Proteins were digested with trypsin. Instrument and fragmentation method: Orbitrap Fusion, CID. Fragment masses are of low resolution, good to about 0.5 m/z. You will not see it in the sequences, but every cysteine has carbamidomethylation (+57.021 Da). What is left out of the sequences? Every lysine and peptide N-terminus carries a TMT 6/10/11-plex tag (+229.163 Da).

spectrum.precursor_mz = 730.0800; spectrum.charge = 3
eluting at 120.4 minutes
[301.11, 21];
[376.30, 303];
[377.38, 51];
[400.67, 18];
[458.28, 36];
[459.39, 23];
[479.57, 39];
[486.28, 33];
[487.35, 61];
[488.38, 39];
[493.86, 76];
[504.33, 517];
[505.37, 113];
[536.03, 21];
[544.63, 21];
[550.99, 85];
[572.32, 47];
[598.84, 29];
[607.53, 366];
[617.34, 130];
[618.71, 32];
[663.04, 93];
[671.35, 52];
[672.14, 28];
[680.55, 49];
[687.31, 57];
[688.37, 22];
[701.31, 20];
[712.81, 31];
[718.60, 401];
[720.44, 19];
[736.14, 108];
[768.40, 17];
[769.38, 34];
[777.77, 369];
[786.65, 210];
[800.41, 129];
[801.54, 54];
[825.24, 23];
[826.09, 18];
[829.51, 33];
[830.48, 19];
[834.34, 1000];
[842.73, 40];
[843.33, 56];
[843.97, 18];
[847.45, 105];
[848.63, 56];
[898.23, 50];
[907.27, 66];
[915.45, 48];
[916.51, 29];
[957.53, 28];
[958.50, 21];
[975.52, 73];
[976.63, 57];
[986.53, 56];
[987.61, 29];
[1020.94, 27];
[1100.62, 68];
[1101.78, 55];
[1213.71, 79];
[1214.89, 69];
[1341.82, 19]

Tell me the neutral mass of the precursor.
By the relation M = (m/z − 1.00728) × 3, M is 2187.218 Da.

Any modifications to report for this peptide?
None to report.

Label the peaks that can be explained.
376.30 y1 | 504.33 y2 | 617.34 y3 | 718.60 y4 | 847.45 y5 | 975.52 y6 | 301.11 b1 | 572.32 b4 | 687.31 b5 | 800.41 b6 | 915.45 b7 | 986.53 b8 | 493.86 b8²⁺ | 1100.62 b9 | 550.99 b9²⁺ | 1213.71 b10 | 607.53 b10²⁺ | 1341.82 b11 | 671.35 b11²⁺ | 736.14 b12²⁺ | 786.65 b13²⁺ | 486.28 y2-H2O | 487.35 y2-NH3 | 829.51 y5-H2O | 957.53 y6-H2O | 777.77 b13-H2O²⁺ | 377.38 y1+i | 505.37 y2+i | 688.37 b5+i | 801.54 b6+i | 848.63 y5+i | 916.51 b7+i | 976.63 y6+i | 987.61 b8+i | 1101.78 b9+i | 1214.89 b10+i

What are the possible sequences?
ASAIDIDANLQETLQK
Estimated confidence: 0.99

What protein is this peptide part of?
BAR domain-containing protein (PAPYR_800, A0ABQ8UUI1), residues 201 to 216.

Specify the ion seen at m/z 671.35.
What appears at m/z 671.35 is b11²⁺, namely the first 11 residues (ASAIDIDANLQ), charge 2+.

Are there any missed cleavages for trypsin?
Zero.